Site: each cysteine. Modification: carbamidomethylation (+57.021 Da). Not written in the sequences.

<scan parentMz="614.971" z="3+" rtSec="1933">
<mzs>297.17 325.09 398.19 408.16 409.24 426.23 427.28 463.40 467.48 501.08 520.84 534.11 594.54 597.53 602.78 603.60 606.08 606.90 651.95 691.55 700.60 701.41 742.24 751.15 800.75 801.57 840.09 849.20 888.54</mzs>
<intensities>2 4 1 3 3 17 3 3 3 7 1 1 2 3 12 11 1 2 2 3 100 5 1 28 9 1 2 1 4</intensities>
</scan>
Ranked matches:
#1 ENVTPVYDRHELNEK, 0.99
Chemical formula: C79H123N23O28
Monoisotopic mass: 1841.8908 Da
Intensity explained: 80%
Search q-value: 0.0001
From protein: 4-hydroxy-tetrahydrodipicolinate reductase (dapB, A6QGU7)
Labelled peaks:
| m/z | ion |
|---|---|
| 463.40 | y7 2+ |
| 602.78 | y9 2+ +YD |
| 700.60 | y11 2+ +PV |
| 467.48 | y11 3+ |
| 751.15 | y12 2+ +T |
| 501.08 | y12 3+ |
| 800.75 | y13 2+ +V |
| 691.55 | y11-H2O 2+ |
| 325.09 | b3-H2O |
| 426.23 | b4-H2O |
| 840.09 | b14-H2O 2+ |

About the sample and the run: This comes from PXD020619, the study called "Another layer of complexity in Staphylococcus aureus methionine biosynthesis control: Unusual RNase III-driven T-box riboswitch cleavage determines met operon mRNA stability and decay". Source species: Staphylococcus aureus subsp. aureus str. Newman. Sample details: strain: Newman; material: cells; medium: chemically defined medium without methionine; treatment: methionine addition after methionine deprivation; dose: 10 mM methionine; time: 240 min after methionine addition; method: Orbitrap Elite, label-free. Proteolysis: trypsin. Fragment ions were generated by CID. Fragments were measured at unit resolution, so match them within 0.5 m/z.